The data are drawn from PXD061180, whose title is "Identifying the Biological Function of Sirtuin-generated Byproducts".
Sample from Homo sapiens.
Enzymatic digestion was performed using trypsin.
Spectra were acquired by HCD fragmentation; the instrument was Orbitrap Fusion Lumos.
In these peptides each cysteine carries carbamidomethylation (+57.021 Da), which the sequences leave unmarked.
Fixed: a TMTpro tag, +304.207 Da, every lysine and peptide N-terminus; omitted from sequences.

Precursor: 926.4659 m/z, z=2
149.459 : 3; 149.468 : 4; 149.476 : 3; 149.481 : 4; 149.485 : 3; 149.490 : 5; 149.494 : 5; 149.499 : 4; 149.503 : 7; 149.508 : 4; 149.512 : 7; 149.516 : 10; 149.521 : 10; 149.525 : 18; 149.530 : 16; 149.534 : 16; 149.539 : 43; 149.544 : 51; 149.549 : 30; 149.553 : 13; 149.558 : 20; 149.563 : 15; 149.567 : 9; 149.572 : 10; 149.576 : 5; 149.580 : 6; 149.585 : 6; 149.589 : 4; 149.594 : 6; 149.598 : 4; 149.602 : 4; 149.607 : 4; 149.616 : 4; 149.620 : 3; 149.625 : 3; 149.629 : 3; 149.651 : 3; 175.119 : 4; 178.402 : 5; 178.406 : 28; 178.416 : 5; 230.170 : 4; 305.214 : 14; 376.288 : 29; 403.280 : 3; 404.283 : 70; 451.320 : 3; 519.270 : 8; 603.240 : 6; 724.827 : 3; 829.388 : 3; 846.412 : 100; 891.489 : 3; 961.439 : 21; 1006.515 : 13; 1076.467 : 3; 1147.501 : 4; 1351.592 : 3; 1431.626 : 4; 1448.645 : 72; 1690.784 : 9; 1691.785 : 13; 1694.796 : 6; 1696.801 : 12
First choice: VPGFADDPTELACR
Estimated confidence: 99%
Chemical formula: C74[13C]7H127N19[15N]2O26S | Calculated mass: 1850.9157 Da | Mass error: +0.8 ppm | Bonds covered: 8 of 13 | Source protein: Prostaglandin F2 receptor negative regulator (PTGFRN, Q9P2B2) | Location: 417-430 | Species: Homo sapiens | Measured neutral mass: 1850.917 Da | Stretches of unproven order: G3-F4, P8-E10, L11-C13
Matched peaks: 175.119 y1, 305.214 whole tag, 376.288 a1, 404.283 b1, 519.270 y4, 603.240 int(PGFADD), 724.827 y13^2, 829.388 y7-NH3, 846.412 y7, 891.489 b6, 961.439 y8, 1006.515 b7, 1076.467 y9, 1147.501 y10, 1351.592 y12, 1431.626 y13-NH3, 1448.645 y13